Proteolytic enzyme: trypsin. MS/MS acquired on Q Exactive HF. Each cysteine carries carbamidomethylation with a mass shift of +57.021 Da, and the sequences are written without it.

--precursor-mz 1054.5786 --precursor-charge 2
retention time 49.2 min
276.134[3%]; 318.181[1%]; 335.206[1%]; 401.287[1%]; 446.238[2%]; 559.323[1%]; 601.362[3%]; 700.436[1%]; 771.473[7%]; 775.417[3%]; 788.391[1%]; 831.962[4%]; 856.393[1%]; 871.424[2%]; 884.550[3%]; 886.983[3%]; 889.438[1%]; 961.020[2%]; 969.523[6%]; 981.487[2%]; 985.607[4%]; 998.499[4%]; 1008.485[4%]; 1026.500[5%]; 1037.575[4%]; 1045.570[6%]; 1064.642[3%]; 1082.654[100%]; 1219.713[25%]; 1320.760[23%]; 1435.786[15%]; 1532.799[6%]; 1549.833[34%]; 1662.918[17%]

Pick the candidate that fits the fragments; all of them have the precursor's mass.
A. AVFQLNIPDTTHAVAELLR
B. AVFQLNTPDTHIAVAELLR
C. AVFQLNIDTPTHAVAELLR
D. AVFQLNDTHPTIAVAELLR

D (AVFQLNDTHPTIAVAELLR). A count of matched b and y ions gives 13 for A, 14 for B, 13 for C and 21 for D.

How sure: 0.99
Peak assignments:
276.134: internal FQ
318.181: b3
401.287: y3
446.238: b4
559.323: b5
601.362: y5
700.436: y6
771.473: y7
775.417: y14++
788.391: b7
831.962: y15++
871.424: b8-H2O
884.550: y8
886.983: y16-H2O++
889.438: b8
961.020: y17-NH3++
969.523: y17++
985.607: y9
998.499: a9
1008.485: b9-H2O
1026.500: b9
1045.570: precursor-H2O++
1064.642: y10-H2O
1082.654: y10
1219.713: y11
1320.760: y12
1435.786: y13
1532.799: y14-NH3
1549.833: y14
1662.918: y15